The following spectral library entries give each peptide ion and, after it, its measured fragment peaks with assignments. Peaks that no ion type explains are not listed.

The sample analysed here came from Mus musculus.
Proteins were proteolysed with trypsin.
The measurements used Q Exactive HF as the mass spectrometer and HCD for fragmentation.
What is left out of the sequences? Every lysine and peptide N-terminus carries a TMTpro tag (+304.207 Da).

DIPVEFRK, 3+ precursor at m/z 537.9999
120.0816 16 imm F
305.2151 30 intact tag
326.1734 11 PVE internal
377.7500 53 y3(2+)
420.2457 100 b1
451.3215 28 y1
505.3368 9 a2
533.3280 88 b2
540.3333 22 y6(2+)
590.4025 15 y2-NH3
596.8753 62 y7(2+)
630.3877 7 b3
729.4540 16 b4
737.4666 15 y3-NH3
754.5000 9 y3
858.4940 24 b5
866.5107 13 y4-NH3
1062.6326 14 y6-NH3
1079.6592 40 y6
Probability: 99%

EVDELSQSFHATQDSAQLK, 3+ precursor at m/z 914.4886
110.0721 63 imm H
305.2143 13 intact tag
451.3221 100 y1
564.4075 13 y2
648.3568 24 b3
738.8731 40 b10(2+)
777.3993 18 b4
850.5331 23 y5
890.4838 40 b5
977.5133 13 b6
1192.6112 18 b8
1194.6750 14 y8
1321.6686 14 b9-H2O
1339.6791 15 b9
Probability: 99%